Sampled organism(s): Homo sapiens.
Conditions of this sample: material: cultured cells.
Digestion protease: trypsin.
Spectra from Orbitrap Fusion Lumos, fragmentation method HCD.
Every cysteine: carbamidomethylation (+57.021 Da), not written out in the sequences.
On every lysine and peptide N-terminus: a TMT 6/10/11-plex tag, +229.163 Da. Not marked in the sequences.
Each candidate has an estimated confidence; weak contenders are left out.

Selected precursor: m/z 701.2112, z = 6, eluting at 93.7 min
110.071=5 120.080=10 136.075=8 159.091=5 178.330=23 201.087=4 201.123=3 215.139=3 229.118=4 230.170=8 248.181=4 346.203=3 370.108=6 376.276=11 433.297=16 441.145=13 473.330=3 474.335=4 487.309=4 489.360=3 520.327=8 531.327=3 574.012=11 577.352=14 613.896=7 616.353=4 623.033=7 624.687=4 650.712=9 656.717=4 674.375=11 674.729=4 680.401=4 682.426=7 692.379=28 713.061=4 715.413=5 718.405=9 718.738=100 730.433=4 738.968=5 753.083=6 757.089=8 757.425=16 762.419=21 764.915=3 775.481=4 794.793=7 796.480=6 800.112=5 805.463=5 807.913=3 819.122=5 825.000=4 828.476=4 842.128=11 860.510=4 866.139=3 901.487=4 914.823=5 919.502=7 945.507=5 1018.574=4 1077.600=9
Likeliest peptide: TIGTKPVAHIDQFTADMLGSAELAEEVNLN[+0.9840]GSGK
Confidence: 0.99
Mods: deamidation on N30; Error: +1.2 ppm; Intensity explained: 65%; Bonds covered: 21 of 33; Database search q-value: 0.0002; Source protein: T-complex protein 1 subunit delta (CCT4, P50991); Protein positions: 339-372; Species: Homo sapiens; Order taken from the database: T1-A8, S20-E22, L23-E26
Peak annotations:
- 376.276: y1
- 433.297: y2
- 520.327: y3
- 577.352: y4
- 692.379: y5
- 805.463: y6
- 919.502: y7
- 1018.574: y8
- 613.896: b8(2+)
- 682.426: b9(2+)
- 738.968: b10(2+)
- 796.480: b11(2+)
- 531.327: b11(3+)
- 860.510: b12(2+)
- 574.012: b12(3+)
- 623.033: b13(3+)
- 656.717: b14(3+)
- 680.401: b15(3+)
- 1077.600: b16(2+)
- 718.738: b16(3+)
- 762.419: b17(3+)
- 800.112: b18(3+)
- 819.122: b19(3+)
- 914.823: b22(3+)
- 674.375: y5-H2O
- 901.487: y7-H2O
- 473.330: a3
- 201.087: internal AE
- 201.123: internal ID-CO
- 229.118: internal ID
- 110.071: imm H
- 120.080: imm F
- 230.170: whole tag